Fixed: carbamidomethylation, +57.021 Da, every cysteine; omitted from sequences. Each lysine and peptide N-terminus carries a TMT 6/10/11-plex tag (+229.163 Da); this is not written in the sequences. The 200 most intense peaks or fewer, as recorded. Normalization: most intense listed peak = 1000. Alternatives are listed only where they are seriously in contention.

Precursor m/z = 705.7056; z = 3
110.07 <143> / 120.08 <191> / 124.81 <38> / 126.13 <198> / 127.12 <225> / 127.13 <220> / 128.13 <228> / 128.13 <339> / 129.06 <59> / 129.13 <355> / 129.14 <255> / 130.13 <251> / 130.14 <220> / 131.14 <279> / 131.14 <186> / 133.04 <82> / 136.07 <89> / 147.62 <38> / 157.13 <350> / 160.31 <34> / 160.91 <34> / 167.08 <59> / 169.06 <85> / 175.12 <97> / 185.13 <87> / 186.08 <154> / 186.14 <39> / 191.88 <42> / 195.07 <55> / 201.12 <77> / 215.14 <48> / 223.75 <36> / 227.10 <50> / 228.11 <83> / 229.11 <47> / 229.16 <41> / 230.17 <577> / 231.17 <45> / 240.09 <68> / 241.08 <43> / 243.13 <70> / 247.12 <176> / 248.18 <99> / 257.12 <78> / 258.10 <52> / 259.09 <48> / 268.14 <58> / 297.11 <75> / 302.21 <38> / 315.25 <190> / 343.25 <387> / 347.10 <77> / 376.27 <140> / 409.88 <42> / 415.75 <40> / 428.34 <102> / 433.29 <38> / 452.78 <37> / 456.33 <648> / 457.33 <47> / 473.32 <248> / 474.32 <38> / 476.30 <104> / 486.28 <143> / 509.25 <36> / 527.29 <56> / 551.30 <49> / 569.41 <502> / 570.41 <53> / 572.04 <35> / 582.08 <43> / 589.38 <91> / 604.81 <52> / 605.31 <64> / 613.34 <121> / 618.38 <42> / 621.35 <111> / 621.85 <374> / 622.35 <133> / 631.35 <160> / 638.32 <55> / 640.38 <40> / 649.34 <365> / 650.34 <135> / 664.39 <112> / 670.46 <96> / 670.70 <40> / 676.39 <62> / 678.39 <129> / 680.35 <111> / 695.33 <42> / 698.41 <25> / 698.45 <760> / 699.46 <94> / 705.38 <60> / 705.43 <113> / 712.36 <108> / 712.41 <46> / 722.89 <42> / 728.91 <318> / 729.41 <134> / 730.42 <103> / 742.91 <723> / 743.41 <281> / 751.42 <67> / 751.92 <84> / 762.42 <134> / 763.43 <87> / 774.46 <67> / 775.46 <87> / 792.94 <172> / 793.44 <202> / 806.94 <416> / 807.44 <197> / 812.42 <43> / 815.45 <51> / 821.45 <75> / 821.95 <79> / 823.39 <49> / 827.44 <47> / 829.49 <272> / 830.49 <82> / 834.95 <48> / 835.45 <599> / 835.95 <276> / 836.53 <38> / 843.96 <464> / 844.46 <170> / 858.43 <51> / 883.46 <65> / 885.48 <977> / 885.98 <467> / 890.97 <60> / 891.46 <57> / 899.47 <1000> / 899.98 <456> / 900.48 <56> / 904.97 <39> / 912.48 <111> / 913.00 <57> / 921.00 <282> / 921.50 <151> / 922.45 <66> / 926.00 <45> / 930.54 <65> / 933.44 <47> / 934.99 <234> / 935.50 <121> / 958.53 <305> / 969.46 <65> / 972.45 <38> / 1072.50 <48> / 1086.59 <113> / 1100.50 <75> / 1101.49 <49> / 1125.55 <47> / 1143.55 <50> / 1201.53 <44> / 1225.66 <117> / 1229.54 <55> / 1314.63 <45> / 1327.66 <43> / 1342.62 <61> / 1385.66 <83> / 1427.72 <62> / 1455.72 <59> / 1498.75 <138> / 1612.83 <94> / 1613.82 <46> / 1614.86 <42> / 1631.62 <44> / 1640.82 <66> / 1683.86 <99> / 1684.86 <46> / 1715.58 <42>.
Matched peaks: b13^2 899.47, b4 698.45, b10^2 742.91, b2 456.33, b12^2 835.45, cleaved tag 230.17, b3 569.41, b13^2 M+1 899.98, b11^2 806.94, b1 343.25, b8^2 621.85, reporter 129.13, internal AI-CO 157.13, reporter 128.13, b6 958.53, b10^2 M+1 743.41, reporter 131.14, b12^2 M+1 835.95, b5 829.49, reporter 129.14, reporter 130.13, b14^2 934.99, reporter 128.13, reporter 127.12, reporter 127.13, reporter 130.14, reporter 126.13, b11^2 M+1 807.44, a1 315.25, reporter 131.14, y2 247.12, internal QG 186.08, b8^2 M+1 622.35, b9^2 678.39, b14^2 M+1 935.50, b8-NH3 1225.66, b7 1086.59, a2 428.34, a4 670.46, b4 M+1 699.46, internal AI 185.13, b5 M+1 830.49, internal GQA 257.12, internal IE 243.13, internal EQ-H2O 240.09, a6 930.54, b13-NH3^2 890.97, b13-NH3^2 M+1 891.46, internal EQRL 527.29, b13^2 M+2 900.48, b3 M+1 570.41, internal EQ 258.10, internal IE-CO 215.14, b2 M+1 457.33, y2-H2O 229.11, cleaved tag M+1 231.17
Candidate: LLIEMEQRLEQGQAID
Probability correct: 99%
Alternatives: none found
PTMs: only the fixed ones
Monoisotopic mass: 2114.1244 Da
Matched intensity: 55%
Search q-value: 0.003
Protein: Creatine kinase B-type (Ckb, Q04447)
Peptide ends: one end was not made by the enzyme
Order not shown by the fragments: I15-D16

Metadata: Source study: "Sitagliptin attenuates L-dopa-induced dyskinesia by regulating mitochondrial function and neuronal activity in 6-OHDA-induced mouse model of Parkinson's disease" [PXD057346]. The analysed material came from Mus musculus. Digestion of the proteins employed trypsin. Spectra were recorded on Orbitrap Exploris 240 using HCD fragmentation.